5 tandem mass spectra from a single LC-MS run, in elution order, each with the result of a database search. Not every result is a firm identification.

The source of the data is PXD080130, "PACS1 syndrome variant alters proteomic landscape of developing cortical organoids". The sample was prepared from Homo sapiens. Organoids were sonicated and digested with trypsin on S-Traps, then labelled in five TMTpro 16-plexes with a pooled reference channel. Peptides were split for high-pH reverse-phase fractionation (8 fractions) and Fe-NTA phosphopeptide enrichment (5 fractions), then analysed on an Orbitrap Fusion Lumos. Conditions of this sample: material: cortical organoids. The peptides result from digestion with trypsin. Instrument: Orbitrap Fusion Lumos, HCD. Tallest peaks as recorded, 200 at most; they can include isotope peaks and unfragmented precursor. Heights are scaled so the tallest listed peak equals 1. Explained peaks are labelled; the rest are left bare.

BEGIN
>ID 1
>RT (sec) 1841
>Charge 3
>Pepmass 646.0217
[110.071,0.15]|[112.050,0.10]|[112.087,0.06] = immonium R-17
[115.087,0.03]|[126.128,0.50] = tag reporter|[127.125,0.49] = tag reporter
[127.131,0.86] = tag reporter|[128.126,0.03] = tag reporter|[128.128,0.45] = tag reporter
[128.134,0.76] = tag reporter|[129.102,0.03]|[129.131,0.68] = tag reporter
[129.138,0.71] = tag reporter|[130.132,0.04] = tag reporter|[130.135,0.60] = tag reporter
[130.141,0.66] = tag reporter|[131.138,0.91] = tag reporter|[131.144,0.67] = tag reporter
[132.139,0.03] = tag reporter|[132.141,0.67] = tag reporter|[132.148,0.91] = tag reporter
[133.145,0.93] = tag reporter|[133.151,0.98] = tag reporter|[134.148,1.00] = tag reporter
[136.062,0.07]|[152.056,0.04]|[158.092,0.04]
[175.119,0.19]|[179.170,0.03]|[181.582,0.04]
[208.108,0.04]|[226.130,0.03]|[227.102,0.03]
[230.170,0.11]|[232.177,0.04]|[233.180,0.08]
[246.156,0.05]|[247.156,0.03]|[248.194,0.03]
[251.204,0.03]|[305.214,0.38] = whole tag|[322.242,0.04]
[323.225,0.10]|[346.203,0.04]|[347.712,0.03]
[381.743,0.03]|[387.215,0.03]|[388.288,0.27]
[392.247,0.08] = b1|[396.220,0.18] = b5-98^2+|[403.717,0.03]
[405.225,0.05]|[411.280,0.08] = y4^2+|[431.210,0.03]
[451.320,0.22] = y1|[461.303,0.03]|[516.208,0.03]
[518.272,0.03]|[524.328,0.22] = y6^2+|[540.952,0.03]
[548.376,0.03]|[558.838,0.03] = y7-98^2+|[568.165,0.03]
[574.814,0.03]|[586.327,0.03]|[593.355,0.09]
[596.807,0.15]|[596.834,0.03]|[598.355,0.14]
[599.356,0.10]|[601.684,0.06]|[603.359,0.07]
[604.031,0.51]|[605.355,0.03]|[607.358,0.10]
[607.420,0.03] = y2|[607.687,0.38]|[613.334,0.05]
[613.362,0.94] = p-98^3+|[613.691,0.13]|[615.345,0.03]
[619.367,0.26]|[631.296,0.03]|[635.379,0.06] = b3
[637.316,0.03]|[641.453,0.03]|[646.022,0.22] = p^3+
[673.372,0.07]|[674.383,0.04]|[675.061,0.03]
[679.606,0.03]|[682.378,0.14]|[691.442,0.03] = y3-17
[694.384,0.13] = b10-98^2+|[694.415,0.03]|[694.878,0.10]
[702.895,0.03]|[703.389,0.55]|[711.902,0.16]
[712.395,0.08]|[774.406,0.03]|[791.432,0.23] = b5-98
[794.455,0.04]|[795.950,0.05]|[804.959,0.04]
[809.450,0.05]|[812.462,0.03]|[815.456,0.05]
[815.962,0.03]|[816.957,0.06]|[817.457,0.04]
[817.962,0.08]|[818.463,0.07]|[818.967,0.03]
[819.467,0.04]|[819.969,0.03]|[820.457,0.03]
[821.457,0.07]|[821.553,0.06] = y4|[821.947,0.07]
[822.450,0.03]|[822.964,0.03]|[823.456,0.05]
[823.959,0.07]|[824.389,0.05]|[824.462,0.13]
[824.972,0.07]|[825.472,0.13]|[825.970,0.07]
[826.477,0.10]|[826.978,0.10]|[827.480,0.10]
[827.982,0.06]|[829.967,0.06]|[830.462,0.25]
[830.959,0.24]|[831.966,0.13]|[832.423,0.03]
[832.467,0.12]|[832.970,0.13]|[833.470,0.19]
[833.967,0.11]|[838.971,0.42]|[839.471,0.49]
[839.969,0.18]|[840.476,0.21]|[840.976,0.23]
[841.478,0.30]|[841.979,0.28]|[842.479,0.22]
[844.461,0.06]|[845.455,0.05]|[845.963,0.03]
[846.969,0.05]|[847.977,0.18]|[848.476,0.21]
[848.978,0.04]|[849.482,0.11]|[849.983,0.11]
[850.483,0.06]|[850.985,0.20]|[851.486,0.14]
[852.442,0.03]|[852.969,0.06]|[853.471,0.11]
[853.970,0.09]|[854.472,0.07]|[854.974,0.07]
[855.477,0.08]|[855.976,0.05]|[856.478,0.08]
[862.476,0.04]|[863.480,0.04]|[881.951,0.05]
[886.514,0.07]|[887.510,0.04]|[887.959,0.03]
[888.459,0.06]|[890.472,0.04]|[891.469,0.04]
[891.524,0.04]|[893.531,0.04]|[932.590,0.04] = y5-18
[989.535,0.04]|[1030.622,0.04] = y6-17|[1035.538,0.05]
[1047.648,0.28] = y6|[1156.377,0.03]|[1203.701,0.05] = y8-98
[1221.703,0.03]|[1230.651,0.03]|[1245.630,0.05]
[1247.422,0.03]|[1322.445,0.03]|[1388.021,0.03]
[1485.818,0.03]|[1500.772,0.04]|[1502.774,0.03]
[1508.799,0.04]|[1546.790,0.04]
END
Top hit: (+304.21)-SSRSS(+79.97)PELTRK(+304.21) - strong, 85%; else (+304.21)-SSRS(+79.97)SPELTRK(+304.21) - very weak, 10%
The fragments leave the site open.
Chemical formula: C66[13C]14H141N20[15N]4O28P
Organism: Homo sapiens

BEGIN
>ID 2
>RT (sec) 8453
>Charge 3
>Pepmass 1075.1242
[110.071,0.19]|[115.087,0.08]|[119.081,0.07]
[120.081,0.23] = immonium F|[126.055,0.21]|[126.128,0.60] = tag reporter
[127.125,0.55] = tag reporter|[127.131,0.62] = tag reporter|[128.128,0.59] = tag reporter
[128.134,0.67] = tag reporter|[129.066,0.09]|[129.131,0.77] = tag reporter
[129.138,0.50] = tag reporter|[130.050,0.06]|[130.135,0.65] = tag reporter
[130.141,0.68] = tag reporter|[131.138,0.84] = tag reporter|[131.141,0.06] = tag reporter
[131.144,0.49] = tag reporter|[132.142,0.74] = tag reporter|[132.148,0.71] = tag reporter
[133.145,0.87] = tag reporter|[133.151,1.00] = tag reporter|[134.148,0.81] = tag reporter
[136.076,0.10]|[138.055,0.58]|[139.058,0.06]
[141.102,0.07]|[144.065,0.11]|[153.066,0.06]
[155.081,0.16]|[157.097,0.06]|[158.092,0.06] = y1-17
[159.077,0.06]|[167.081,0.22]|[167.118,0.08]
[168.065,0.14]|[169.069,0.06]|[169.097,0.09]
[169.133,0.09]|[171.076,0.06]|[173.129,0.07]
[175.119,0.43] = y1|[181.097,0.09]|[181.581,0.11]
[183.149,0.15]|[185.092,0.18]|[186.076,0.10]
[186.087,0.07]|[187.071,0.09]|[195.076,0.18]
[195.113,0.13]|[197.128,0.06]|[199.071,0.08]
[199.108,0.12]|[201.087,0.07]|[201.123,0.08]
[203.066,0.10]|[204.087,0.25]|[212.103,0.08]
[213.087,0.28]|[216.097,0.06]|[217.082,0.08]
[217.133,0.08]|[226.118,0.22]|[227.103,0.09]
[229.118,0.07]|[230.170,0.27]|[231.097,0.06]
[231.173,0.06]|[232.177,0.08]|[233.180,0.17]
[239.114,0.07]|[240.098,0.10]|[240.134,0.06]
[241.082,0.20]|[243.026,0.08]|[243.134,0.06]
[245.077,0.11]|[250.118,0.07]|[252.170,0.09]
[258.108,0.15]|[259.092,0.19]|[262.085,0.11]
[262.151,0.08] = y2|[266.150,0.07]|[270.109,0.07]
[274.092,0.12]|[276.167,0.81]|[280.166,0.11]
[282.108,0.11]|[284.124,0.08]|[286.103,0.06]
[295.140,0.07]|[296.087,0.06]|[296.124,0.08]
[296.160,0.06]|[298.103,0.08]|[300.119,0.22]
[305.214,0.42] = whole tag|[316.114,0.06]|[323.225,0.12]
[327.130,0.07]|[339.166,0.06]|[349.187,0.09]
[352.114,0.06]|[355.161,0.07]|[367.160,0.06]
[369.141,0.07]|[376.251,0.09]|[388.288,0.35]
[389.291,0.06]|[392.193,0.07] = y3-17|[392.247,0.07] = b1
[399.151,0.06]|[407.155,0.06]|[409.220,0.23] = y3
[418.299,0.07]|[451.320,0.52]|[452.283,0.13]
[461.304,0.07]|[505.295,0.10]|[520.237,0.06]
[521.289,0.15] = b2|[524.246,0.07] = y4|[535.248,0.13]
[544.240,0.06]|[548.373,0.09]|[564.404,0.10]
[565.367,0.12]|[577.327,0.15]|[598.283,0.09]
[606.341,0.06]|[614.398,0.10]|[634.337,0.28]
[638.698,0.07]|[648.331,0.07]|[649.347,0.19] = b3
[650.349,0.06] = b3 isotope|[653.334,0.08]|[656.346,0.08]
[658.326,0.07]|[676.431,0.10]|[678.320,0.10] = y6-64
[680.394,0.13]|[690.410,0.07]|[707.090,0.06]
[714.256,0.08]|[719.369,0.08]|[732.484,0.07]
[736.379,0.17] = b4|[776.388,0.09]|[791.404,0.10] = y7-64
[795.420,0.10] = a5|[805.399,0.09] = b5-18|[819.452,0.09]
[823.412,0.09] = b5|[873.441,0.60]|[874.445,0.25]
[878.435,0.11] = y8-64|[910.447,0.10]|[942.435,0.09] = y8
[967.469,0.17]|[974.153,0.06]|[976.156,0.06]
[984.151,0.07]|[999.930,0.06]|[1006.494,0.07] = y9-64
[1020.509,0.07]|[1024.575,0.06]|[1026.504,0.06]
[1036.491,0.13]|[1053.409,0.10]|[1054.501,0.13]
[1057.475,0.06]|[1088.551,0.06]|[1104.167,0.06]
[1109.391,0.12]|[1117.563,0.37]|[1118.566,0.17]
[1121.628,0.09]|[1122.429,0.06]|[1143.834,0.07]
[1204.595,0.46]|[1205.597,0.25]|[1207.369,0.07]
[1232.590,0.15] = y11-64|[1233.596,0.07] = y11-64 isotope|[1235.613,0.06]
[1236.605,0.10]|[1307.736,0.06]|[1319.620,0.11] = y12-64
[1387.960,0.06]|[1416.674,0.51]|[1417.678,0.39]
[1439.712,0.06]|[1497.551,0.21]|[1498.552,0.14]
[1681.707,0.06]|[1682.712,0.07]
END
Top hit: (+304.21)-SEQSSM(+15.99)S(+79.97)IEFGQESPEQSLAM(+15.99)DFSR - weak, 55%; else (+304.21)-SEQSSM(+15.99)SIEFGQES(+79.97)PEQSLAM(+15.99)DFSR - very weak, 25%
The fragments leave the site open.
Organism: Homo sapiens

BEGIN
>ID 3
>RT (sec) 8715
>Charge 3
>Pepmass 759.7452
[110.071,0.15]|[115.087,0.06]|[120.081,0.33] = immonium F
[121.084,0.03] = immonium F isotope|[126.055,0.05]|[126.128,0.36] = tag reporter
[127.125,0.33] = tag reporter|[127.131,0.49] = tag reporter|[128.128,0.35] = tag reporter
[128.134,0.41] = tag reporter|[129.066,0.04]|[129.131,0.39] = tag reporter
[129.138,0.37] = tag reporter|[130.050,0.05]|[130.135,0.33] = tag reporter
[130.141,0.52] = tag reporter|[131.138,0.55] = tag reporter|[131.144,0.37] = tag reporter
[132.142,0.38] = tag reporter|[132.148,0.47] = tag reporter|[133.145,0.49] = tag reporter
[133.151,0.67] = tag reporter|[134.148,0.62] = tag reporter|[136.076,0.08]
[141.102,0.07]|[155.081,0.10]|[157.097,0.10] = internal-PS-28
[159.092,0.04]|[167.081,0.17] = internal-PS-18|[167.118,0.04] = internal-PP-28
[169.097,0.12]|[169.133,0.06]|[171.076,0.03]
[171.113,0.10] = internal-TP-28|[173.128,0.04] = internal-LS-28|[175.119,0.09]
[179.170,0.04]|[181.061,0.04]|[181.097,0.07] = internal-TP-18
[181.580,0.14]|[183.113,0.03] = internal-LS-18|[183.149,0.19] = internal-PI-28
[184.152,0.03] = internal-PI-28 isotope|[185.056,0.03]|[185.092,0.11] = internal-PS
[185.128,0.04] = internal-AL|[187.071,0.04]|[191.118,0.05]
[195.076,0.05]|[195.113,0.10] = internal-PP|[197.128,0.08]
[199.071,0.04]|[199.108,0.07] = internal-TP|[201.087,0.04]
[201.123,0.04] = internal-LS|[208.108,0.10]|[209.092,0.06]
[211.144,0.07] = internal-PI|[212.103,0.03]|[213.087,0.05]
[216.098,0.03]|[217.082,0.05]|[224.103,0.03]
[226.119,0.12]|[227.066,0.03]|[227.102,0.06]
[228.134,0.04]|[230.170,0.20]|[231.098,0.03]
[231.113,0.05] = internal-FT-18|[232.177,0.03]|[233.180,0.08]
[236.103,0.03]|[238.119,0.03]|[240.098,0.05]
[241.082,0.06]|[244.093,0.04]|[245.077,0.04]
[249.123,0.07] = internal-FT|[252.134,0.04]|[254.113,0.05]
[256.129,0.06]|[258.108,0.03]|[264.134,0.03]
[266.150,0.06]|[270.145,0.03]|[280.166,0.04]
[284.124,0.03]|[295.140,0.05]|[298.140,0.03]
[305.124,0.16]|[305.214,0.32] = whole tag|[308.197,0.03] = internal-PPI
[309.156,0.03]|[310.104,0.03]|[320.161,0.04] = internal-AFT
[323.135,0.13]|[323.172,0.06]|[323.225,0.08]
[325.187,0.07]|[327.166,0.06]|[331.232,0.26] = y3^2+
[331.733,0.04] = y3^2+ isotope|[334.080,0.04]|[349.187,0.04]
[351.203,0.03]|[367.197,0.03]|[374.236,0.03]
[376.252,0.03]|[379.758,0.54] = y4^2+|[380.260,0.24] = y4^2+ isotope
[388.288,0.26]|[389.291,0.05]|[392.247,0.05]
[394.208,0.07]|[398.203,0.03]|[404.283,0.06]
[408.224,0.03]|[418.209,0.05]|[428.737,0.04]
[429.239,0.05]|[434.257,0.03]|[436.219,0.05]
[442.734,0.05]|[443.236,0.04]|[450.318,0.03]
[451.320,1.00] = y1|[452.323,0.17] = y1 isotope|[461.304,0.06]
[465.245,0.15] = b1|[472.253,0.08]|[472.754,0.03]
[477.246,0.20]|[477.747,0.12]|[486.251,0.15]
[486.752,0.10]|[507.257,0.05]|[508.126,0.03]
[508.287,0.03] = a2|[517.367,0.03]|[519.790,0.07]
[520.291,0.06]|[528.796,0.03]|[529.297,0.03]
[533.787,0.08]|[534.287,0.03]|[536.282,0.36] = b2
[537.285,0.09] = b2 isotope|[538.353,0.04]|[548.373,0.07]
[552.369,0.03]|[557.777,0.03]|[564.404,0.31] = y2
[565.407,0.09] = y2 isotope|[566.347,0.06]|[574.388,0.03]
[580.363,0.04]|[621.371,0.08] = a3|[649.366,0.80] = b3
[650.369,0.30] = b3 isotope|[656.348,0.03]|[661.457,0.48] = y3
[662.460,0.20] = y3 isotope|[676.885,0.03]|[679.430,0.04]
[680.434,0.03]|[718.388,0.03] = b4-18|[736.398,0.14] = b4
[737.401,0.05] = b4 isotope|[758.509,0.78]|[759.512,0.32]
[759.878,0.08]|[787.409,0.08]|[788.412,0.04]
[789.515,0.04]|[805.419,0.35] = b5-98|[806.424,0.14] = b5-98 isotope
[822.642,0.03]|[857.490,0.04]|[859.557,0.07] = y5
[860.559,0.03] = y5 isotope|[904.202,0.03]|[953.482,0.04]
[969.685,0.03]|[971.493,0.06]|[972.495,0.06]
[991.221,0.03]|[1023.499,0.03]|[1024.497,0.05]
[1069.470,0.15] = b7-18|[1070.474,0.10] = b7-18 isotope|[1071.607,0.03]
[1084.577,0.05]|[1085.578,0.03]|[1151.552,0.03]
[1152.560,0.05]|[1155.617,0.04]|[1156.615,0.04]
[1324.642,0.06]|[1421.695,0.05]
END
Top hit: (+304.21)-C(+57.02)ALSS(+79.97)PSLAFTPPIK(+304.21) - very strong, 98%
Chemical formula: C88[13C]14H168N19[15N]4O30PS
Organism: Homo sapiens

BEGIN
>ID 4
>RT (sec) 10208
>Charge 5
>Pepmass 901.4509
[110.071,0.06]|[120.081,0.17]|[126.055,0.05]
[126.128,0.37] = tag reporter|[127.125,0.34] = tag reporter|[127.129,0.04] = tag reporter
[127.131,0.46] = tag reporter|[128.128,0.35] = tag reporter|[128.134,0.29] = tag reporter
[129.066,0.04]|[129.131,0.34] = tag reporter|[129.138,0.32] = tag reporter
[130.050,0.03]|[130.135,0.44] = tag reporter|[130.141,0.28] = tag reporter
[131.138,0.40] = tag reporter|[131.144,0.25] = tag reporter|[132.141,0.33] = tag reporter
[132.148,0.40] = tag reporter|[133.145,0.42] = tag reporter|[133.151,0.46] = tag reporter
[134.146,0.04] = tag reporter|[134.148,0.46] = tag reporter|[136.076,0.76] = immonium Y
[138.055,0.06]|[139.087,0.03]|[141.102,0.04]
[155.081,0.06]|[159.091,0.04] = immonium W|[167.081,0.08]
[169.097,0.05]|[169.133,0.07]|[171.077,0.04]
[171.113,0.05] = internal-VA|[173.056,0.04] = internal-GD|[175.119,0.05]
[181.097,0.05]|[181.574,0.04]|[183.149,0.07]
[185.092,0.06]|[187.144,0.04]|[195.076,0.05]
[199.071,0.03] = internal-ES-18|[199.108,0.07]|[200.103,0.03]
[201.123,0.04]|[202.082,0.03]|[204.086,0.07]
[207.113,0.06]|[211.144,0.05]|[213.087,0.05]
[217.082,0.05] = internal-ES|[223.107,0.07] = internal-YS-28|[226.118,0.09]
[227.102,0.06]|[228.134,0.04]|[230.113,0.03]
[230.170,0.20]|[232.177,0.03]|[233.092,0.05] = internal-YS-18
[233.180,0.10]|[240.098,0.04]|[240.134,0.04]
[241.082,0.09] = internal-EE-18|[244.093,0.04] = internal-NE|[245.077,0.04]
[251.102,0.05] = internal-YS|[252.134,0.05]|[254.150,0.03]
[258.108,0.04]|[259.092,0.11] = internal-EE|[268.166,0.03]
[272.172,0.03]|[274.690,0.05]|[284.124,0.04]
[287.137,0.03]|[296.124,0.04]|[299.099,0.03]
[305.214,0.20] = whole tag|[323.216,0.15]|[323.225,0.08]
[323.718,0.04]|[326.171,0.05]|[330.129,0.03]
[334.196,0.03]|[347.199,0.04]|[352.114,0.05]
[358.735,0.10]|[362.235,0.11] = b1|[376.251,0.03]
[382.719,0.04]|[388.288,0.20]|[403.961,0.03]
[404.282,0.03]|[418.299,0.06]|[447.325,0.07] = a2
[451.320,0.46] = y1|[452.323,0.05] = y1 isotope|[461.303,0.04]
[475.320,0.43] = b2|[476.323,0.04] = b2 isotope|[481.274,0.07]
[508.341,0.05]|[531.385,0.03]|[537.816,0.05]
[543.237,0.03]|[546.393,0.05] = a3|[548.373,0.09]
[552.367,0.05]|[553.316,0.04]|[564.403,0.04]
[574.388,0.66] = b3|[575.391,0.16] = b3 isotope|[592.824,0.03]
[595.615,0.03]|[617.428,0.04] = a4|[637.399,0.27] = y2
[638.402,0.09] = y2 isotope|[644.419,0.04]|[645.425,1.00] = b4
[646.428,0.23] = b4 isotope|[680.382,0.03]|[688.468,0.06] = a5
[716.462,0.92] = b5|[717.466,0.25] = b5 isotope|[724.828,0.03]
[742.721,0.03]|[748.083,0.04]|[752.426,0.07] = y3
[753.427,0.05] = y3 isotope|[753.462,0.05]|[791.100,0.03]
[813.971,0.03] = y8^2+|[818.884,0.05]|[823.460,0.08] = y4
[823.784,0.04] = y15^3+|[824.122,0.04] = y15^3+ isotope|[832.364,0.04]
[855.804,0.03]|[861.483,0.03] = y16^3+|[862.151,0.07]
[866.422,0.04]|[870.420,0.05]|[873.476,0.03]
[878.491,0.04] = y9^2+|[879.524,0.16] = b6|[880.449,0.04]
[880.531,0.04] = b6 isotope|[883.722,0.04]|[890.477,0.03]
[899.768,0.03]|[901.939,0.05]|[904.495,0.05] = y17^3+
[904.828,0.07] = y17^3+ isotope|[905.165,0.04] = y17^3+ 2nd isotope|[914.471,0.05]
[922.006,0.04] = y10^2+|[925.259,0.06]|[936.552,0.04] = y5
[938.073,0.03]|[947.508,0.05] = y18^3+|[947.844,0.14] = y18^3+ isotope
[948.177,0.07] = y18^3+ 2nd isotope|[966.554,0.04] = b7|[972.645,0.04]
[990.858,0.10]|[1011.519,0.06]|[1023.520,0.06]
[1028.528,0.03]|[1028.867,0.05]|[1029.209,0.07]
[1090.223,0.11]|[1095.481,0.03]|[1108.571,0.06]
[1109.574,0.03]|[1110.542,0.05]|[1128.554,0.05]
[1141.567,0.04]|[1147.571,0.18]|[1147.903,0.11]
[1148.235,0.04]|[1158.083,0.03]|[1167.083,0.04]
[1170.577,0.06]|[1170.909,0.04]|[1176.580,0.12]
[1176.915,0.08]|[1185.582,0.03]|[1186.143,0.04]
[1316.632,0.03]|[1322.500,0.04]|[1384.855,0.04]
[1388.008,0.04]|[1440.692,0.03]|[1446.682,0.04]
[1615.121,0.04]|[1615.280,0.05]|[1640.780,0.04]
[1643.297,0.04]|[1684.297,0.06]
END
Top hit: (+304.21)-GLVAAYSGDS(+79.97)DNEEELVERLESEEEK(+304.21)LADWK(+304.21) - moderate, 75%; else (+304.21)-GLVAAYS(+79.97)GDSDNEEELVERLESEEEK(+304.21)LADWK(+304.21) - very weak, 15%; else (+304.21)-GLVAAYSGDSDNEEELVERLES(+79.97)EEEK(+304.21)LADWK(+304.21) - very weak, 10%
The fragments leave the site open.
Organism: Homo sapiens

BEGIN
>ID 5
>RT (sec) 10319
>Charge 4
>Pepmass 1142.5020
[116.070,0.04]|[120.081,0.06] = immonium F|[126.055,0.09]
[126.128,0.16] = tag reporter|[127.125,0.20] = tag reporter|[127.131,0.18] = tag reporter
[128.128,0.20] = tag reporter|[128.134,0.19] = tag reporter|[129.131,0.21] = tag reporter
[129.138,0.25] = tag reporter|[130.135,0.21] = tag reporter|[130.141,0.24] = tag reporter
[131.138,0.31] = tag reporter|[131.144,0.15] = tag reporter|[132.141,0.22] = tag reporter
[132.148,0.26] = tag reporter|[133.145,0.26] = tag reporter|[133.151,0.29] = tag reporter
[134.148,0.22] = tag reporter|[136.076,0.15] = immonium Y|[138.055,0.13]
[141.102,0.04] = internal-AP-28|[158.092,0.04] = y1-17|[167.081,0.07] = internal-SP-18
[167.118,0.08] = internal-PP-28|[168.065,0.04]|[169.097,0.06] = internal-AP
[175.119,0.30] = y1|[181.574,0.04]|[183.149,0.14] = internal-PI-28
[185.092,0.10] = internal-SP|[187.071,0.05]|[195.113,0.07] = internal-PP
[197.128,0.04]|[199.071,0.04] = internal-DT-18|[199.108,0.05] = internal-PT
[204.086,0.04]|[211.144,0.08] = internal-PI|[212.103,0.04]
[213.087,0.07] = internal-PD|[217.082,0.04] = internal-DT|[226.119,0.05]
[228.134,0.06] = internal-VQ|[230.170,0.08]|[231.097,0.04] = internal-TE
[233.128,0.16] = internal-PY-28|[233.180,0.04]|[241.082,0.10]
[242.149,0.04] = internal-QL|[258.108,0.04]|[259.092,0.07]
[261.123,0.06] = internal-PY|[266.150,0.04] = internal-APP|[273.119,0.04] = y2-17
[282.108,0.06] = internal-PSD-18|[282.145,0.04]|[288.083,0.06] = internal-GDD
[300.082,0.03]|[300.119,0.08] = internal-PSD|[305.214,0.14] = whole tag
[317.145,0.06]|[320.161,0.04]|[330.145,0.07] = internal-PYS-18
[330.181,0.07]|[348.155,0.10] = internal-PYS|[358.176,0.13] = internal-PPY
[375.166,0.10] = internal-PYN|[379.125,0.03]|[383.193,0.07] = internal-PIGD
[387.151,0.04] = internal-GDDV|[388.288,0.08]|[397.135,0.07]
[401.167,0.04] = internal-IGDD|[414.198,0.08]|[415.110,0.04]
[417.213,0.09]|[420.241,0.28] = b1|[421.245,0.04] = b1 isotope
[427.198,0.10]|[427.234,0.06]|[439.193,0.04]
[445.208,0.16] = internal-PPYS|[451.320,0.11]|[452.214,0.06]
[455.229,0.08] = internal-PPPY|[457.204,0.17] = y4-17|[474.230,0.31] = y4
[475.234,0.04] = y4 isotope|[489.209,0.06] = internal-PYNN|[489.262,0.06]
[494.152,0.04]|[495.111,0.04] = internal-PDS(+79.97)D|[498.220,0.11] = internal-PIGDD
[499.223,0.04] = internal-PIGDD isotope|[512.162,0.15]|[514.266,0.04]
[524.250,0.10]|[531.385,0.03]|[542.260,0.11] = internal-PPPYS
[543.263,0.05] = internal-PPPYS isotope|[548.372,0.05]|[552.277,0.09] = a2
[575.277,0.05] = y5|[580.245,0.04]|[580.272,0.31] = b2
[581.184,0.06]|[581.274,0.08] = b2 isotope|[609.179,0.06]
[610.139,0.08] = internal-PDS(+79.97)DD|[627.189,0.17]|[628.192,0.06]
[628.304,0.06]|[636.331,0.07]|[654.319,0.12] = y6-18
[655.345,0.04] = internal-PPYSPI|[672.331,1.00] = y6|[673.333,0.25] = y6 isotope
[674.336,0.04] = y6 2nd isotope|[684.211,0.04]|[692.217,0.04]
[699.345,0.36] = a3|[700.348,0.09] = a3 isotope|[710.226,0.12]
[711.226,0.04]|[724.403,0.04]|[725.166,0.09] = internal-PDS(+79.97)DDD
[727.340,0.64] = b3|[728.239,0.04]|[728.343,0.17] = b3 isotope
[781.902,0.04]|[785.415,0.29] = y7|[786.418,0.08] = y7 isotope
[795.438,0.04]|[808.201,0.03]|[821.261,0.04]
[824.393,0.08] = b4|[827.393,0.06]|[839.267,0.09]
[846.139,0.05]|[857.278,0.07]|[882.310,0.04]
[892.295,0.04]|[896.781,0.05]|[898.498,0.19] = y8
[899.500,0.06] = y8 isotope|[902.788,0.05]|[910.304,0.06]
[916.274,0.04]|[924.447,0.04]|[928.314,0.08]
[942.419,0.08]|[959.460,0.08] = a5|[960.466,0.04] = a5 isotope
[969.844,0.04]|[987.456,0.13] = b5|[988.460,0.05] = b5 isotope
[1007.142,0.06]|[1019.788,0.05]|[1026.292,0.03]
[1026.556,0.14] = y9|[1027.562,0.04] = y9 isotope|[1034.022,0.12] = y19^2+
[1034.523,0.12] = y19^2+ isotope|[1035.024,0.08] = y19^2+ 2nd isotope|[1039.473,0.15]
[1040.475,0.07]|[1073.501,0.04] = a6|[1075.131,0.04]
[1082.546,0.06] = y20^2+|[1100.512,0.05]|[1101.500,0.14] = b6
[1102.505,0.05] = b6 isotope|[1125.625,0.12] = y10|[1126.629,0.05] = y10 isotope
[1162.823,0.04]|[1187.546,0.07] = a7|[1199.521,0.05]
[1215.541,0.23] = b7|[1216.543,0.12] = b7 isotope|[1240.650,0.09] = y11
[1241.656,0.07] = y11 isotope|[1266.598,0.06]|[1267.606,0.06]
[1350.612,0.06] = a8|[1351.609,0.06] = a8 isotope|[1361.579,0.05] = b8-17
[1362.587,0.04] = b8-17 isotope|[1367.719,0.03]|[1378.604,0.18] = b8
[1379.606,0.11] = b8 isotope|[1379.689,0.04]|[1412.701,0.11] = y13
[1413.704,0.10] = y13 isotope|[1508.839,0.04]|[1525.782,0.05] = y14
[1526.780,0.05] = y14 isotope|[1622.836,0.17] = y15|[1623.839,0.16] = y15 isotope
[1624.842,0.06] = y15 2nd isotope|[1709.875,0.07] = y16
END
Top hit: (+304.21)-DC(+57.02)FPYNNYPDS(+79.97)DDDTEAPPPYSPIGDDVQLLPTPSDR - weak, 60%; else (+304.21)-DC(+57.02)FPYNNYPDSDDDT(+79.97)EAPPPYSPIGDDVQLLPTPSDR - very weak, 35%
The fragments leave the site open.
Organism: Homo sapiens